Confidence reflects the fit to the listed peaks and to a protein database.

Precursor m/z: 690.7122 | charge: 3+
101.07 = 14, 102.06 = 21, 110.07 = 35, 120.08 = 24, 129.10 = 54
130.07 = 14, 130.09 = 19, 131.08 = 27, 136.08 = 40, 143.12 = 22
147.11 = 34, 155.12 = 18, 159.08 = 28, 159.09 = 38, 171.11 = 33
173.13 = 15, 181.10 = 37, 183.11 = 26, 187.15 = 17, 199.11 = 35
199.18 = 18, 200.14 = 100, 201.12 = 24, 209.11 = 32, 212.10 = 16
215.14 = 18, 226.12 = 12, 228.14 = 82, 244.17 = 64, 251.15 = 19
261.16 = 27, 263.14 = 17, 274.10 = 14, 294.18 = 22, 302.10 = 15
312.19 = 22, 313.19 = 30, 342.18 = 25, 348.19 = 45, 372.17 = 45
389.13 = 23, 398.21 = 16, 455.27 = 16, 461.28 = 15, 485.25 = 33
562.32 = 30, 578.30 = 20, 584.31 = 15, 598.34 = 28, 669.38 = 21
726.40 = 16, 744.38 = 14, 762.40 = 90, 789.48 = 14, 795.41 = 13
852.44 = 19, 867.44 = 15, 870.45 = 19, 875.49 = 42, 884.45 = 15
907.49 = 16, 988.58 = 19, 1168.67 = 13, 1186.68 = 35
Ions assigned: y1 (147.11), y2 (261.16), y2(2+) (131.08), y3 (348.19), y4 (461.28), y5 (562.32), y7 (762.40), y8 (875.49), y9 (988.58), y11 (1186.68), b2 (228.14), b3 (342.18), b4 (455.27), b5 (584.31), b8 (884.45), y1-H2O (129.10), y1-NH3 (130.09), y11-H2O (1168.67), b7-H2O (795.41), a2 (200.14), int(PTL-H2O) (294.18), int(PTL) (312.19), imm(Q) (101.07), imm(E) (102.06)
Rank 1: NLNLEQTAPTLIAETLSNK, confident, 99%
Molecular formula: C89H152N24O32
Calculated monoisotopic mass: 2069.1004 Da
Mass error: +6.9 ppm
Share of listed intensity explained: 45%
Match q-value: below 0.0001
Protein: Small ribosomal subunit protein mS29 (CAALFM_C602370CA, A0A1D8PPW1)
Residues: 84-102
Protein's organism: Candida albicans

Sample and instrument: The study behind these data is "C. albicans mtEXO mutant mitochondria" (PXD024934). Biological source: Candida albicans. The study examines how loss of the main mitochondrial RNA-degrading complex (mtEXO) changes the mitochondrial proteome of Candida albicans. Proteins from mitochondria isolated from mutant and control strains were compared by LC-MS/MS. The sample was digested using trypsin. How were the spectra acquired? On LTQ Orbitrap Elite, using HCD.